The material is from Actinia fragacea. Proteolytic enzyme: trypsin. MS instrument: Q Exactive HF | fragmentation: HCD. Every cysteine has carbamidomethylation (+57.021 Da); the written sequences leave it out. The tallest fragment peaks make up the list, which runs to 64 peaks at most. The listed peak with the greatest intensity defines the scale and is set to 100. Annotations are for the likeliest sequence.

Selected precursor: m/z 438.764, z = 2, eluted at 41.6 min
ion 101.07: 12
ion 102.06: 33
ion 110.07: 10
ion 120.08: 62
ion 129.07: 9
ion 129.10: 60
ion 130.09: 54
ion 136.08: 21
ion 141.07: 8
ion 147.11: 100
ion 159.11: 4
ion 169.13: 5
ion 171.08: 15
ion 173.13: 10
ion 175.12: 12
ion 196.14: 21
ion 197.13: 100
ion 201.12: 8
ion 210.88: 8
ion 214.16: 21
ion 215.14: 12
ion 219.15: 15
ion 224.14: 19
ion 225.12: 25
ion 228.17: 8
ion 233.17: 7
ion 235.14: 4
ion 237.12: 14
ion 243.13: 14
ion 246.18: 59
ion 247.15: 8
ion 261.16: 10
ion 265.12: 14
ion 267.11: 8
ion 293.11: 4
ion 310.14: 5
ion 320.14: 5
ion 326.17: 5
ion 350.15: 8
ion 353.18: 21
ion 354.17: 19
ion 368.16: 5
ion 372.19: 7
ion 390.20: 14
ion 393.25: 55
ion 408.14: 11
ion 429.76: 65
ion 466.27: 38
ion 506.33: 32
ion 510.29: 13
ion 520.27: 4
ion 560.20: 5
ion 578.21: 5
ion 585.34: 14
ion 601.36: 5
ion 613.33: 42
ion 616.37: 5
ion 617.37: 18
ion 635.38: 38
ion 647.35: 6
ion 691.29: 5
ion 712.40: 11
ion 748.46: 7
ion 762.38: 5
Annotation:
101.07	a1
102.06	immonium E
120.08	immonium F
129.10	y1-H2O
130.09	y1-NH3
147.11	y1
214.16	a2
215.14	LE-CO internal
219.15	FV-CO internal
224.14	b2-H2O
225.12	b2-NH3
228.17	y2-H2O
233.17	IF-CO internal
243.13	LE internal
246.18	y2
247.15	FV internal
261.16	IF internal
353.18	b3-H2O
354.17	b3-NH3
372.19	EIF-H2O internal
390.20	EIF internal
393.25	y3
429.76	prec-H2O²⁺
466.27	b4-H2O
506.33	y4
613.33	b5-H2O
617.37	y5-H2O
635.38	y5
712.40	b6-H2O
748.46	y6
Sequence: QLEIFVK
Confidence in the match: 0.99
Other candidates: nothing close
Mods: none
Formula: C42H69N9O11
Calculated mass: 875.5117 Da
Backbone bonds with an ion: 6 of 6
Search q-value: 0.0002
Source protein: Integrin beta (LOC116296725, A0A6P8I7I9)